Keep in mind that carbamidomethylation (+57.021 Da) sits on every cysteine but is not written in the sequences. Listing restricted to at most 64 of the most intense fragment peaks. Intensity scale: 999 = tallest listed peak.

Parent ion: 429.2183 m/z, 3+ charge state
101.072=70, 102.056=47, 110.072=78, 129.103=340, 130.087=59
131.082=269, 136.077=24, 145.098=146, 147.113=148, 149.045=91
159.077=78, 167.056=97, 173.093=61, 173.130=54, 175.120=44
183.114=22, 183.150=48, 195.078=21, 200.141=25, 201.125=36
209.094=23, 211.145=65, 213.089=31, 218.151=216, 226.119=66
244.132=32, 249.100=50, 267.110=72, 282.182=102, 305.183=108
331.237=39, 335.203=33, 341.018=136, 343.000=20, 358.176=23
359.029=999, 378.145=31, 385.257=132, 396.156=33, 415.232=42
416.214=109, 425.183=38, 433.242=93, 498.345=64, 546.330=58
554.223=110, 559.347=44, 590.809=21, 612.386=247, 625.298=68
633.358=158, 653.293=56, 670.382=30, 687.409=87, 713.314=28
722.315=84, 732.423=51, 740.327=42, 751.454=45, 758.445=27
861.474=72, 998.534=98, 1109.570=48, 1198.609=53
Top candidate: SAEHEVSLQSAK
Confidence in the match: almost certain
Modified residues: none
Chemical formula: C53H88N16O21
Theoretical neutral mass: 1284.6310 Da
Error: +1.6 ppm
Matched intensity: 48%
Observed mass: 1284.633 Da
Fragment ions: y1+ (147.113), y2+ (218.151), y3+ (305.183), y4+ (433.242), y5+ (546.330), y6+ (633.358), y7+ (732.423), y8+ (861.474), y9+ (998.534), y11+ (1198.609), b2+ (159.077), b4+ (425.183), b5+ (554.223), b6+ (653.293), b7+ (740.327), y1-H2O+ (129.103), y1-NH3+ (130.087), y2-H2O+ (200.141), y2-NH3+ (201.125), y4-H2O+ (415.232), y4-NH3+ (416.214), y10-H2O+ (1109.570), y11-H2O++ (590.809), b7-H2O+ (722.315), a2+ (131.082), a6+ (625.298), internal EHE-H2O (378.145), internal EHE (396.156), imm(Q) (101.072), imm(E) (102.056), imm(H) (110.072)

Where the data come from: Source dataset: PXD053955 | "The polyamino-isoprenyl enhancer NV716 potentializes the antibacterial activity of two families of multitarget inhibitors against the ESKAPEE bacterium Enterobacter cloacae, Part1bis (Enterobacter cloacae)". Sample: Enterobacter cloacae. Digestion: trypsin. Measurements were performed with Q Exactive Plus as the instrument. Charge deconvolution was applied to those fragments whose charge was readable.